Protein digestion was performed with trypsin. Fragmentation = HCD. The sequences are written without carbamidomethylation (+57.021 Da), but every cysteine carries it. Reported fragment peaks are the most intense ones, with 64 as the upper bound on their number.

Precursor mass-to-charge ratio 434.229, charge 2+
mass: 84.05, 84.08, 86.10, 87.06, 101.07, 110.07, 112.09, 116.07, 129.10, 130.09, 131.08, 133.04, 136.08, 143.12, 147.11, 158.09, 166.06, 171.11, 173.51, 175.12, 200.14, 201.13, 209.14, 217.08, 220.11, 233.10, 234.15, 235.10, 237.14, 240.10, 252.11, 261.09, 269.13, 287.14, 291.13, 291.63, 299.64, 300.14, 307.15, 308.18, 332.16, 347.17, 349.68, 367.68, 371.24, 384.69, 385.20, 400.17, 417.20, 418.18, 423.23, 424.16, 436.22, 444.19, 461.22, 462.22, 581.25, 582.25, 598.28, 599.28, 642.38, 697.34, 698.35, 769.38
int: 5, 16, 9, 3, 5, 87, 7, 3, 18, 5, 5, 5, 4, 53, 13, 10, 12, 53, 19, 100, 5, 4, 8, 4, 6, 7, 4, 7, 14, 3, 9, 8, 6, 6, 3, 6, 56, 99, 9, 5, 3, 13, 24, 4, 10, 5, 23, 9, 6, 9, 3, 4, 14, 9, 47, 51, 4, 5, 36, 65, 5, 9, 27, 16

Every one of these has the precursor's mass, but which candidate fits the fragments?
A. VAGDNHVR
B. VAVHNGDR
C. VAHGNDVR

Which one? B, VAVHNGDR. b and y ions matched: 5 for A, 8 for B and 6 for C.

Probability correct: 0.99
Assignments: 87.06 (imm(N)) | 110.07 (imm(H)) | 112.09 (imm(R-NH3)) | 143.12 (a_2) | 158.09 (y_1-NH3) | 171.11 (b_2) | 175.12 (y_1) | 209.14 (internal VH-CO) | 237.14 (internal VH) | 252.11 (internal HN) | 291.13 (y_5-NH3²⁺) | 299.64 (y_5²⁺) | 308.18 (internal AVH) | 347.17 (y_3) | 384.69 (y_7²⁺) | 424.16 (internal HNGD) | 444.19 (y_4-NH3) | 461.22 (y_4) | 581.25 (y_5-NH3) | 598.28 (y_5) | 697.34 (y_6)